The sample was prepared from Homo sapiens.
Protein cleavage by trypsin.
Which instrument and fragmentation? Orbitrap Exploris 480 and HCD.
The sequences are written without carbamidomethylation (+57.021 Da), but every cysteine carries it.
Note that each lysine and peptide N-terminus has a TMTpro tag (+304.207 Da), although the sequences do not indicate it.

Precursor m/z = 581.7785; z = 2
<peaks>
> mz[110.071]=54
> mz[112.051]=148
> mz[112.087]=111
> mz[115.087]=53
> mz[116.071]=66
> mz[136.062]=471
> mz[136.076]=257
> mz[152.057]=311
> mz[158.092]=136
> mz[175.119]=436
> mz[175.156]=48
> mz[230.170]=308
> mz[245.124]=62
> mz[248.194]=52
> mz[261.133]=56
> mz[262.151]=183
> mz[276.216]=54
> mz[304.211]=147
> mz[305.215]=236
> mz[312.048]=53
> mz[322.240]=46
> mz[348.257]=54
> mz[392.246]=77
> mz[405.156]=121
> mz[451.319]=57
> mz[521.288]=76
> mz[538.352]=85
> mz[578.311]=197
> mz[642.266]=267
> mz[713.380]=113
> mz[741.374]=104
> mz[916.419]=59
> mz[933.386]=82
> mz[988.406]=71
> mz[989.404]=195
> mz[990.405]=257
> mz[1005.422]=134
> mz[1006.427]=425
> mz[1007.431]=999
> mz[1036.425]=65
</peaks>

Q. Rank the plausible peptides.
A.
  SEGYCSR (99%)

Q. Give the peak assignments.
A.
112.087 immonium R-NH3
136.076 immonium Y
158.092 y1-NH3
175.119 y1
245.124 y2-NH3
262.151 y2
305.215 tag ion
392.246 b1
405.156 y3-NH3
521.288 b2
578.311 b3
642.266 y5
713.380 a4
741.374 b4